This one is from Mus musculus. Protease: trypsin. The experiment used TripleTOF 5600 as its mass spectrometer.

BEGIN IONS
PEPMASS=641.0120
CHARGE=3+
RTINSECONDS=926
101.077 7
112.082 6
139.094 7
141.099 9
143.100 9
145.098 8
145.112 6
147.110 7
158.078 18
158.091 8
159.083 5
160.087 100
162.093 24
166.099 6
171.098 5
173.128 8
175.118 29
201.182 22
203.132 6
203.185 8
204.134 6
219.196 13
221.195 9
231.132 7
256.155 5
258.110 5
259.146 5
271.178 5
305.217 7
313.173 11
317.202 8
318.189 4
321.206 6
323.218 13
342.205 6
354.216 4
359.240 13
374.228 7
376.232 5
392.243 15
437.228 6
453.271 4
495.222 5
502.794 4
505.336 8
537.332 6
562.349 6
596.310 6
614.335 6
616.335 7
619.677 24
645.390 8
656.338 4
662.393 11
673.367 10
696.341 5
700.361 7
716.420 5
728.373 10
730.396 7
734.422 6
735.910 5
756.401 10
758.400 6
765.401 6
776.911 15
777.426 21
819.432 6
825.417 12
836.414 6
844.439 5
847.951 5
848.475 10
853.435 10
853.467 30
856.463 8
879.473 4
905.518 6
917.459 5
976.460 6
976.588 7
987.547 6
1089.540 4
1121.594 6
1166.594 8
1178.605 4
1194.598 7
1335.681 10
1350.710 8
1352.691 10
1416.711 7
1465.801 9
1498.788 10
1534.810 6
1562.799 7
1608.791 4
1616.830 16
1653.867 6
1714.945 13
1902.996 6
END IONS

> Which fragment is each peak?
175.118 y1, 359.240 y3, 616.335 y6, 673.367 y7, 917.459 y9, 1416.711 y14, 765.401 y15^2+, 392.243 b1, 505.336 b2, 562.349 b3, 734.422 b5, 848.475 b6, 502.794 b7^2+, 1562.799 b13, 158.091 y1-NH3, 271.178 y2-NH3, 656.338 y7-NH3, 756.401 y15-H2O^2+, 645.390 b4-H2O, 716.420 b5-H2O, 987.547 b7-NH3, 1498.788 b13-CH4SO, 1616.830 b14-NH3, 619.677 precursor-CH4SO^3+, 258.110 int. AGE

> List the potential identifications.
(itraq8)-SIGTANRPM(ox)GAGEALR
Conf.: 99%

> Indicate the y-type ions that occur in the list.
y1, y3, y6, y7, y9, y14 and y15.

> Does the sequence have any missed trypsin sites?
There are none.

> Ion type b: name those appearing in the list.
b1, b2, b3, b5, b6, b7 and b13.